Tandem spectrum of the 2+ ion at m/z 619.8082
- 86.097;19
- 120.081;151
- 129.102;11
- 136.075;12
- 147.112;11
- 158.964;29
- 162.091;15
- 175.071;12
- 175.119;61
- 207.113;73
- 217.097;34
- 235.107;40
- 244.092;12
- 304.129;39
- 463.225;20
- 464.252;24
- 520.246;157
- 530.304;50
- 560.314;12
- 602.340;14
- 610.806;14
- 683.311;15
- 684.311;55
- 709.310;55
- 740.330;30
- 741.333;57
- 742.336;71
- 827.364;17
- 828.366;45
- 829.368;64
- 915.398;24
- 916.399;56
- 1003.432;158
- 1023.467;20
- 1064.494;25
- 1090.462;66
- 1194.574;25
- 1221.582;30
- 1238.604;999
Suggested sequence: no confident match
Observed mass: 1237.602 Da

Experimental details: Organism: Nitrososphaera viennensis EN76. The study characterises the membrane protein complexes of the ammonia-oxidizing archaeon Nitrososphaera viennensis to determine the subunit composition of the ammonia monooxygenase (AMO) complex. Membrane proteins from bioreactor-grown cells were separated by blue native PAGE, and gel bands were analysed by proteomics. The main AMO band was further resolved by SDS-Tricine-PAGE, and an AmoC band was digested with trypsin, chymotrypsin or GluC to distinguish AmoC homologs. Membrane fractions were isolated by ultracentrifugation, solubilised with DDM and separated by 3-12% BN-PAGE or 15% SDS-Tricine-PAGE. Gel bands were reduced, alkylated and digested with trypsin, chymotrypsin or GluC, then desalted on C18 StageTips. Analysis by nanoLC-MS/MS on a Q Exactive HF-X with HCD. Conditions of this sample: strain: EN76; material: membrane fraction; medium: freshwater medium with ammonium chloride and pyruvate; setting: continuous bioreactor culture; extract: n-dodecyl-beta-D-maltoside solubilised membrane proteins, gel bands. Proteins were cut into peptides with trypsin. Charge deconvolution was applied to those fragments whose charge was readable.